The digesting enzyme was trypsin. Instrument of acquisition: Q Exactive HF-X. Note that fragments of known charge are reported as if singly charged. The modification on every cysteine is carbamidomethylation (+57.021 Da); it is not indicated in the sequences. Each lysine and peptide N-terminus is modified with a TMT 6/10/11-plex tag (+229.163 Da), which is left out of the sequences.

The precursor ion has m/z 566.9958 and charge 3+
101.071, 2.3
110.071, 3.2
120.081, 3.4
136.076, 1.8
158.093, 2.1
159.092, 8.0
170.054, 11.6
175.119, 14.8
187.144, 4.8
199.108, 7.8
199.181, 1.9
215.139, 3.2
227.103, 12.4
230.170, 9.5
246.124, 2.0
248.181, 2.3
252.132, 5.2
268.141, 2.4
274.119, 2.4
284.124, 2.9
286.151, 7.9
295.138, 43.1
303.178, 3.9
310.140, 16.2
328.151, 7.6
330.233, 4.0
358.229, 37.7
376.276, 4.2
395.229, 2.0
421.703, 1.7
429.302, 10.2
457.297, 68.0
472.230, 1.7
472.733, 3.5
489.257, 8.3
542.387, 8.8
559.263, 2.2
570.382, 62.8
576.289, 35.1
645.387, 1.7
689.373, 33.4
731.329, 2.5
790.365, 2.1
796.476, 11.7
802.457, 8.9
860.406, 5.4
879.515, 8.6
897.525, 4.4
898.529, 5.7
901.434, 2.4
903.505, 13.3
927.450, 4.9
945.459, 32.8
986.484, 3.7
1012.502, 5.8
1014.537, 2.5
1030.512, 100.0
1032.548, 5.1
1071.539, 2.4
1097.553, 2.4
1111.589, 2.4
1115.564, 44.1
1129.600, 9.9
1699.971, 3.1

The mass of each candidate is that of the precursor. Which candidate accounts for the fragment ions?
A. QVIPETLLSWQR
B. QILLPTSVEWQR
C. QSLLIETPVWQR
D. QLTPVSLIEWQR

Answer: A

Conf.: 99%
What each peak is:
- 175.119: y1
- 303.178: y2
- 489.257: y3
- 576.289: y4
- 689.373: y5
- 802.457: y6
- 903.505: y7
- 1032.548: y8
- 1129.600: y9
- 358.229: b1
- 457.297: b2
- 570.382: b3
- 796.476: b5
- 897.525: b6
- 158.093: y1-NH3
- 286.151: y2-NH3
- 472.230: y3-NH3
- 559.263: y4-NH3
- 1014.537: y8-H2O
- 1111.589: y9-H2O
- 879.515: b6-H2O
- 330.233: a1
- 429.302: a2
- 542.387: a3
- 187.144: int(TL-CO)
- 199.108: int(PE-CO)
- 215.139: int(TL)
- 227.103: int(PE)
- 246.124: int(SW-CO)
- 274.119: int(SW)
- 310.140: int(PET-H2O)
- 328.151: int(PET)
- 101.071: immonium Q
- 159.092: immonium W
- 230.170: whole tag